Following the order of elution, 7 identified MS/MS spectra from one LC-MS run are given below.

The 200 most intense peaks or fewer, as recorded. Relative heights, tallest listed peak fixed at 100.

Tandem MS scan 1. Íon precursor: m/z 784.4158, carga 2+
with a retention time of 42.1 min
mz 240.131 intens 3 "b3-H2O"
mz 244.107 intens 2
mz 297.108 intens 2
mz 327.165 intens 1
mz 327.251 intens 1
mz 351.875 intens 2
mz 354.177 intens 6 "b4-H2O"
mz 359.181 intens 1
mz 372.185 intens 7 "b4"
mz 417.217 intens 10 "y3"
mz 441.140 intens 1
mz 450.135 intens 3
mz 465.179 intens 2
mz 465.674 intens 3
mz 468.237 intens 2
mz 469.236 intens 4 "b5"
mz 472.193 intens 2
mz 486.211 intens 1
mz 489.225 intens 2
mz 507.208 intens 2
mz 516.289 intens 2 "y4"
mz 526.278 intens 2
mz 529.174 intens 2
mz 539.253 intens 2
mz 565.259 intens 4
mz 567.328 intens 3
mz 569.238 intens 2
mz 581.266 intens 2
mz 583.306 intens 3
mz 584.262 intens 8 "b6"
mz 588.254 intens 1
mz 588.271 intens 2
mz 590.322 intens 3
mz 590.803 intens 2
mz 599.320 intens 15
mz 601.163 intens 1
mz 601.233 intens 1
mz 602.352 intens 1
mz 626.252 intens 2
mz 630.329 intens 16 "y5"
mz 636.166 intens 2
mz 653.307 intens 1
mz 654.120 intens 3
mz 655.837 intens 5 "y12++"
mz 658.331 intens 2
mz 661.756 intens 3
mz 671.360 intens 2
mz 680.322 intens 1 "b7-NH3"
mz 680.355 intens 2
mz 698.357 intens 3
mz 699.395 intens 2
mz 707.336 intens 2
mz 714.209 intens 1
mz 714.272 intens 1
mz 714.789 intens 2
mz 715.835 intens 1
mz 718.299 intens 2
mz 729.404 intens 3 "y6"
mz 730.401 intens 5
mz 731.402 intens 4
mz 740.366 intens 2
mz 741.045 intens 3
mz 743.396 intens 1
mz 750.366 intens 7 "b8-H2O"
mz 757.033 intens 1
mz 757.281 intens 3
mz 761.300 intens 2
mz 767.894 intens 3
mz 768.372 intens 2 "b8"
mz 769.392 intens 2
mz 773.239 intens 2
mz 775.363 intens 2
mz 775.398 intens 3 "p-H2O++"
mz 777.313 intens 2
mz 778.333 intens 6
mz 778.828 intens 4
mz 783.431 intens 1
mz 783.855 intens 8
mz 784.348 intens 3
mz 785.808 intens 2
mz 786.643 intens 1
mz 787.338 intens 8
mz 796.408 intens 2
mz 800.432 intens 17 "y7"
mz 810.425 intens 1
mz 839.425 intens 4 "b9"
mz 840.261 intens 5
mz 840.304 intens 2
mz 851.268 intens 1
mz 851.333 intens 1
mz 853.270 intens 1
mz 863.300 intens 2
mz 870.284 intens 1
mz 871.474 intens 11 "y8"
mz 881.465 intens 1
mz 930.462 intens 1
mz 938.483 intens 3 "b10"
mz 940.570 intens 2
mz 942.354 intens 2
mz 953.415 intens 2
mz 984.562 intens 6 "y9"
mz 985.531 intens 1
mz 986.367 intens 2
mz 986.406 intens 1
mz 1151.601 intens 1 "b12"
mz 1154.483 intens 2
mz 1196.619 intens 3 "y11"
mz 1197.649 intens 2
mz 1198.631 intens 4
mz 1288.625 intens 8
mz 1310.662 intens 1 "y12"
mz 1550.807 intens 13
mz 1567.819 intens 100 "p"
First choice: VGTNPDLAAVNVQNR, firm
Mods: none
Bonds covered: 10 of 14

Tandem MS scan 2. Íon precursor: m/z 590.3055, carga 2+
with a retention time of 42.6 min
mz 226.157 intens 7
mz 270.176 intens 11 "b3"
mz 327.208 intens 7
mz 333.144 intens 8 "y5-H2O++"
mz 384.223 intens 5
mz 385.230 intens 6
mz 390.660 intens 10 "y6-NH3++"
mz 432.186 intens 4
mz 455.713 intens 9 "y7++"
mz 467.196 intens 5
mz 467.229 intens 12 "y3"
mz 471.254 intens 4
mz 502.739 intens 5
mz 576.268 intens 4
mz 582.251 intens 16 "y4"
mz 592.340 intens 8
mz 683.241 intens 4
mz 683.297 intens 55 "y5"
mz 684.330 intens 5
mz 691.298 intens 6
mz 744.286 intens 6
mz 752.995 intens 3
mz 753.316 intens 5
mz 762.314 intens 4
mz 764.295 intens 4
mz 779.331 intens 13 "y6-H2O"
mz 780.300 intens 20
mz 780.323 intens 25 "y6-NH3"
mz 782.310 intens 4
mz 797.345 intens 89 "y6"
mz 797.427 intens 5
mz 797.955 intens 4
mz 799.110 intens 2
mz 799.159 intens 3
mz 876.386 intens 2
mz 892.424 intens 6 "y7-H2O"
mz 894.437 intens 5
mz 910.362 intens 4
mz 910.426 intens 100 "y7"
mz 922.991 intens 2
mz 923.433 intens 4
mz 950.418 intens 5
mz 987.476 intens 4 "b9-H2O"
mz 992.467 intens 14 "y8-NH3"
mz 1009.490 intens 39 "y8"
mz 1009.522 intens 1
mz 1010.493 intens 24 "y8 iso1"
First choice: GIVLNTDYER, firm
Mods: none
Bonds covered: 6 of 9

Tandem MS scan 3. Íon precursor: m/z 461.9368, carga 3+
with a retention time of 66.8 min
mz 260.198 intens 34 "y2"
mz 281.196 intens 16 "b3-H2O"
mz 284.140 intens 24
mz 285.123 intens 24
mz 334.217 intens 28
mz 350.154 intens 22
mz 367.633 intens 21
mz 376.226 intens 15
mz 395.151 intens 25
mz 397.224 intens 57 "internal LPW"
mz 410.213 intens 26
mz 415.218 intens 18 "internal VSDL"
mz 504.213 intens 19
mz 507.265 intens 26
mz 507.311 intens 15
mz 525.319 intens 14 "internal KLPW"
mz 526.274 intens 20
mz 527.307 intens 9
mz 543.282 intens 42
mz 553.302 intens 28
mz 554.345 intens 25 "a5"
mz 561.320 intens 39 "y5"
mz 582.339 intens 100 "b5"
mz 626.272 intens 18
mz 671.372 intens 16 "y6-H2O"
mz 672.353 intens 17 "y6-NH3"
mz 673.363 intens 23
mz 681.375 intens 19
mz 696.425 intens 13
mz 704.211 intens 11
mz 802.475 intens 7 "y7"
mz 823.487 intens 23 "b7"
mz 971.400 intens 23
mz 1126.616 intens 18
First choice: GKLPWIQVSDLK, good
Mods: none
Bonds covered: 3 of 11

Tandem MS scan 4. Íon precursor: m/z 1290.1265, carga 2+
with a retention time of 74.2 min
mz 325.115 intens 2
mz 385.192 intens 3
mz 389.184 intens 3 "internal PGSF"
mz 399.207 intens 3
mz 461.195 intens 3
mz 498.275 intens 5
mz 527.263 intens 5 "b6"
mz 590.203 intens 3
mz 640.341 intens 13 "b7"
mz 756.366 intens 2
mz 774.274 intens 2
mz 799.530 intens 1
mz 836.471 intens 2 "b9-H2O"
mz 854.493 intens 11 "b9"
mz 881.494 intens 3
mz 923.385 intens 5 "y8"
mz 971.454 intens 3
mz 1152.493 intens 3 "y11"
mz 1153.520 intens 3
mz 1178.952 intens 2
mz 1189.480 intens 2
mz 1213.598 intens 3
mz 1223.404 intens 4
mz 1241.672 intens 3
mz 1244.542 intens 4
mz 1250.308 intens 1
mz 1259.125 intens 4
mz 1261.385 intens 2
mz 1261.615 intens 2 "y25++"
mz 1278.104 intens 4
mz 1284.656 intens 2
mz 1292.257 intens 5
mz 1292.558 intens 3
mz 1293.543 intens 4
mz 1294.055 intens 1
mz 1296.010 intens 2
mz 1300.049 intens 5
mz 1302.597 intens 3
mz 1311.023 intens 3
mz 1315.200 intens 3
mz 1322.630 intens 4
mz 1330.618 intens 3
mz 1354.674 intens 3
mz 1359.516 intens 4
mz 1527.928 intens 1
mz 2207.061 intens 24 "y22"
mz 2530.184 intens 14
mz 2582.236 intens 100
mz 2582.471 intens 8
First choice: GMLAPGITLPGSFGQSAAQTNSGNM[Oxidation]R, good
Mods: oxidation on M25
Bonds covered: 7 of 25

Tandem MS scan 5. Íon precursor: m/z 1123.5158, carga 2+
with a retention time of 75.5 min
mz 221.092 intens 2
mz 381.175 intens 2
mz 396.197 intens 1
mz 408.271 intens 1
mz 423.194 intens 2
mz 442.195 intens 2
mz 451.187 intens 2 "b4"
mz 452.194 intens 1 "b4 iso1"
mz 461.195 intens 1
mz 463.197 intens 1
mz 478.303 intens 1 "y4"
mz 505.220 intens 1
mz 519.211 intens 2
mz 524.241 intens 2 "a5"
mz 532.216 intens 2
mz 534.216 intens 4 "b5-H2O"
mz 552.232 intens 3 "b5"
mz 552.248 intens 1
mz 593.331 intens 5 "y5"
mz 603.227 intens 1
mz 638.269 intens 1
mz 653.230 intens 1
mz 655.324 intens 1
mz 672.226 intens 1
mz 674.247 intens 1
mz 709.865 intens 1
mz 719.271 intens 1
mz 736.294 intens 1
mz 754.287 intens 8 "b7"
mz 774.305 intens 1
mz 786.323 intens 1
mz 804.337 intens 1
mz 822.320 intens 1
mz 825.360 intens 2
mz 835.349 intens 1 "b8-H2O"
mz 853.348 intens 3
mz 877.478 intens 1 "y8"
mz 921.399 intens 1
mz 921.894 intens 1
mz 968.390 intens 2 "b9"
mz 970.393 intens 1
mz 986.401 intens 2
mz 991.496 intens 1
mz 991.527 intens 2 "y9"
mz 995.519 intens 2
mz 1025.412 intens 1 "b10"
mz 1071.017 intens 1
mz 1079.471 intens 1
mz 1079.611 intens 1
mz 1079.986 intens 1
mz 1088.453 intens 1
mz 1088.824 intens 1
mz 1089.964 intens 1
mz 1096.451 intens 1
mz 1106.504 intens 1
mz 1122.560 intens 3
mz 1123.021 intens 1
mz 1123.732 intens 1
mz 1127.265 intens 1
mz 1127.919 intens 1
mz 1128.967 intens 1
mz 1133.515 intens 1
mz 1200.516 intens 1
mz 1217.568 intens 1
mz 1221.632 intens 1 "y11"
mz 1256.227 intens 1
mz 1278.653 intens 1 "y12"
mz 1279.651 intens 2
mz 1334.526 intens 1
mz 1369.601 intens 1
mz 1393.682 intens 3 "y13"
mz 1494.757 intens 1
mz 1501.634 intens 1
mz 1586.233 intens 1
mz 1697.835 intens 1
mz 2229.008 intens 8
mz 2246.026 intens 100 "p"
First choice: TGYETSDVDGVMNGNIDAFLK, good
Mods: none
Bonds covered: 10 of 20

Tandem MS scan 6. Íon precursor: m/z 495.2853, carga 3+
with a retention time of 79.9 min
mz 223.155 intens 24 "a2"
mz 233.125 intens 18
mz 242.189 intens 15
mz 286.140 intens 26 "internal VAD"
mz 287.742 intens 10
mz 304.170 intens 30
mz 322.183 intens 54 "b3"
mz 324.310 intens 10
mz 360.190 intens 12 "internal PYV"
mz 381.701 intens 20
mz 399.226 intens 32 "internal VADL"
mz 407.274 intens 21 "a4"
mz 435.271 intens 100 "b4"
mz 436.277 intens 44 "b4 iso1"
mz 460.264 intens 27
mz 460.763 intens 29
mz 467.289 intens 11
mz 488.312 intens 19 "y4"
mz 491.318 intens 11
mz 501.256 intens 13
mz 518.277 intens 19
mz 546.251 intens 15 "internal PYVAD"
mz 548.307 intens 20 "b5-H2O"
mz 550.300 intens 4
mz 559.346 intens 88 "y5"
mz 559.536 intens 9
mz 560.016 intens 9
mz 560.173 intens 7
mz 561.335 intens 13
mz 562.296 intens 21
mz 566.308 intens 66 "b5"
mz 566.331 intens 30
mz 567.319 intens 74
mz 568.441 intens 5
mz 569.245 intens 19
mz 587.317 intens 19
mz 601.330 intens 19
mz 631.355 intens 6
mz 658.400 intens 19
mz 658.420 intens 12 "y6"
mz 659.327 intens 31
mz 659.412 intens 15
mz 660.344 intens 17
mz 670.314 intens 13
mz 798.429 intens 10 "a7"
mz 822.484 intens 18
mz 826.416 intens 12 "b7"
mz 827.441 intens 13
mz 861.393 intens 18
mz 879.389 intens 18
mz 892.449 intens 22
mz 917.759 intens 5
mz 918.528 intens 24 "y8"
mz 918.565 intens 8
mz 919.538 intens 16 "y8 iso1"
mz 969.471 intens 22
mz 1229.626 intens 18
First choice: HLALMPYVADLLK, firm
Mods: none
Bonds covered: 6 of 12

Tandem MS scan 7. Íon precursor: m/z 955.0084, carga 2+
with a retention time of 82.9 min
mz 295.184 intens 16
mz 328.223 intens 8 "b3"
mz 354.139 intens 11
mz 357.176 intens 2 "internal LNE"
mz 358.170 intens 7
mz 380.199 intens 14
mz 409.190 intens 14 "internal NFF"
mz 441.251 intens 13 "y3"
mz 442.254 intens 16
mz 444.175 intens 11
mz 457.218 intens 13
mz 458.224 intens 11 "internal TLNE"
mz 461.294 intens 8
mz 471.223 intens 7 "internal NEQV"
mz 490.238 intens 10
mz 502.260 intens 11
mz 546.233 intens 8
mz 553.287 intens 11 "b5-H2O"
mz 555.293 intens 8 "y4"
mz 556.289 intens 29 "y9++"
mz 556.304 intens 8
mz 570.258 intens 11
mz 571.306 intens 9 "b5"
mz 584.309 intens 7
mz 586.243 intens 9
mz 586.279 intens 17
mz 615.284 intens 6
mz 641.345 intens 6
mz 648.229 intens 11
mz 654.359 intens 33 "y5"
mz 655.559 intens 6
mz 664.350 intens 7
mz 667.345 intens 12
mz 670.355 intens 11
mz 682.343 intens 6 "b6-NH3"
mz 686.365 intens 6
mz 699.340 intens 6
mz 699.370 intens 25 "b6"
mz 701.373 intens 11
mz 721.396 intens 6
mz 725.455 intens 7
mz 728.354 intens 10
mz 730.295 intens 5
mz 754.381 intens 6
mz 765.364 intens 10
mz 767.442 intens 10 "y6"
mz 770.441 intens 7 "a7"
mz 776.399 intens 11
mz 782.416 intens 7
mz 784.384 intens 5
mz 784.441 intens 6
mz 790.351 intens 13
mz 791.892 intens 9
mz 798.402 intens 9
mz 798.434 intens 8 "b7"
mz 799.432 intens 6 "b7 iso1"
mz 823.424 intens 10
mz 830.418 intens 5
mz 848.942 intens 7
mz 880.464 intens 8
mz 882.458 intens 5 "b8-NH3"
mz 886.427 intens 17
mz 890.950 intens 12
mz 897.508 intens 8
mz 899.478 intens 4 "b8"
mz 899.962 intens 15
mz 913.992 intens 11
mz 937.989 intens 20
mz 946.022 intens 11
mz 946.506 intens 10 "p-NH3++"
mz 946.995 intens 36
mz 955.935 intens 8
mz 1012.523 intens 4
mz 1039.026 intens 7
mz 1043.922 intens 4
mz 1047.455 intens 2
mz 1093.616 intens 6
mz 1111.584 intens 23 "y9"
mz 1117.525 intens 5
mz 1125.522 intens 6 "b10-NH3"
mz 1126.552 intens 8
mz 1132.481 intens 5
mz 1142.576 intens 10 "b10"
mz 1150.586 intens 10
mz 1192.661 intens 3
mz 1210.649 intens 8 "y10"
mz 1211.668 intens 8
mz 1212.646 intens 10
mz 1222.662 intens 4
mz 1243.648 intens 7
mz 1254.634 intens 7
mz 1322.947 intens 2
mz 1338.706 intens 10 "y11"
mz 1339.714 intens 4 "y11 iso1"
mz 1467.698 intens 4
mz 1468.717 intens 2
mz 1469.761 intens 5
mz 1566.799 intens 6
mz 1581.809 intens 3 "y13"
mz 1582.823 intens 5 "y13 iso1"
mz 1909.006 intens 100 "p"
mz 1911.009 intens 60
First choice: ITLNEQVTNELVNFFK, firm
Mods: none
Bonds covered: 9 of 15

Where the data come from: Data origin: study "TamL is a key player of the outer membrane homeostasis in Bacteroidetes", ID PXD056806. This one is from Flavobacterium johnsoniae. Sample conditions: medium: CYE medium. The peptides come from proteins digested with trypsin. MS instrument: timsTOF Pro.